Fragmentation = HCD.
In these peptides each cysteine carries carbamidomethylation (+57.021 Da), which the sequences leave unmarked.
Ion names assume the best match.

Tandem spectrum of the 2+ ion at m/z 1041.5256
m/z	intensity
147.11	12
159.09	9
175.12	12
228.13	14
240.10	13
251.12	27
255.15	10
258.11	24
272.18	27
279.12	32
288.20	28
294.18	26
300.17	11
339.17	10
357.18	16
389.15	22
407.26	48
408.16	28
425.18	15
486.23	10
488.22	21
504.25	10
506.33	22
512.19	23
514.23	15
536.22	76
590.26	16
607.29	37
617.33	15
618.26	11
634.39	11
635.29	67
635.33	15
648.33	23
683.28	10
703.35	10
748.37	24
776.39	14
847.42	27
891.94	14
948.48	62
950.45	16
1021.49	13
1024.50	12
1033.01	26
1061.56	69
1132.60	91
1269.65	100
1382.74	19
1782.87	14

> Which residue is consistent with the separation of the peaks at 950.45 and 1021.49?
The gap comes to 71.04. The residue that fits is alanine (A), residue mass 71.04.

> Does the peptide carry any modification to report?
None.

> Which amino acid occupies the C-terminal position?
Arginine (R).

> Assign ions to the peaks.
175.12	y1
288.20	y2
648.33	y6
776.39	y7
847.42	y8
948.48	y9
1061.56	y10
1132.60	y11
1269.65	y12
635.33	y12^2
1382.74	y13
1782.87	y17
891.94	y17^2
300.17	b2
950.45	b8
1021.49	b9
683.28	b6-17
272.18	a2
1033.01	precursor-17^2
228.13	int NI
159.09	imm W

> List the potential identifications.
- WLGNDNIHALTAQGSSELR | very strong

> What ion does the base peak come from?
The ion y12 accounts for m/z 1269.65: the last 12 residues (HALTAQGSSELR), charge 1+.

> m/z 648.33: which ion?
It is y6 at m/z 648.33: the last 6 residues (GSSELR), charge 1+.

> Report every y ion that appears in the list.
y1, y2, y6, y7, y8, y9, y10, y11, y12, y13 and y17.